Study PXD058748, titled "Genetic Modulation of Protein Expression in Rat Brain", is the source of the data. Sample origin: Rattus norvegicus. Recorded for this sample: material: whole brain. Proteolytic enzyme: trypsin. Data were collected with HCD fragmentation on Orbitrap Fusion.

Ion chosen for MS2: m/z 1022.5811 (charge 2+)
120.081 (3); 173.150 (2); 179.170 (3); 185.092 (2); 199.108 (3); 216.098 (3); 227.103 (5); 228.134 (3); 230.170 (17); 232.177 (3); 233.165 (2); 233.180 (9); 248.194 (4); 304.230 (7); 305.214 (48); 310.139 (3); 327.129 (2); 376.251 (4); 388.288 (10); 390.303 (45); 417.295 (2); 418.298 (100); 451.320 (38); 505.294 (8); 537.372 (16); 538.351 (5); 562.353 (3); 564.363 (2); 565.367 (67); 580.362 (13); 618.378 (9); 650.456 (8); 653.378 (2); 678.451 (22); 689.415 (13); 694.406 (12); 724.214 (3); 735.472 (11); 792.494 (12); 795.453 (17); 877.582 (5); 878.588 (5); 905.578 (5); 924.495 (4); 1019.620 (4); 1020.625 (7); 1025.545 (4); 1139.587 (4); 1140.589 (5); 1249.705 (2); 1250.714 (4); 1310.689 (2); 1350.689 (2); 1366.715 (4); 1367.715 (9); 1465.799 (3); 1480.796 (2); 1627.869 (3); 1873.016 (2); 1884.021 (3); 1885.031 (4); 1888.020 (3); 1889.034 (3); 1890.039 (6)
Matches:
  (+304.21)-LFIGGLNTETNEK(+304.21) | very high, 99%
PTMs: a TMTpro tag on the N-terminus and a TMTpro tag on K13
Monoisotopic mass: 2043.1498 Da
Precursor error: -1.0 ppm
Share of listed intensity explained: 73%
Backbone bonds with an ion: 12 of 12
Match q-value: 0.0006
Neutral mass: 2043.148 Da
Residues whose order the peaks leave open: none
Assigned peaks:
| m/z | ion |
|---|---|
| 451.320 | y(1) |
| 580.362 | y(2) |
| 694.406 | y(3) |
| 795.453 | y(4) |
| 924.495 | y(5) |
| 1025.545 | y(6) |
| 1139.587 | y(7) |
| 1366.715 | y(10) |
| 418.298 | b(1) |
| 565.367 | b(2) |
| 678.451 | b(3) |
| 735.472 | b(4) |
| 792.494 | b(5) |
| 905.578 | b(6) |
| 1019.620 | b(7) |
| 1249.705 | b(9) |
| 562.353 | y(2)-18 |
| 390.303 | a(1) |
| 537.372 | a(2) |
| 650.456 | a(3) |
| 877.582 | a(6) |
| 216.098 | NT internal |
| 228.134 | LN internal |
| 120.081 | Imm-F |
| 305.214 | tag ion |
| 878.588 | a(6)+i |
| 1140.589 | y(7)+i |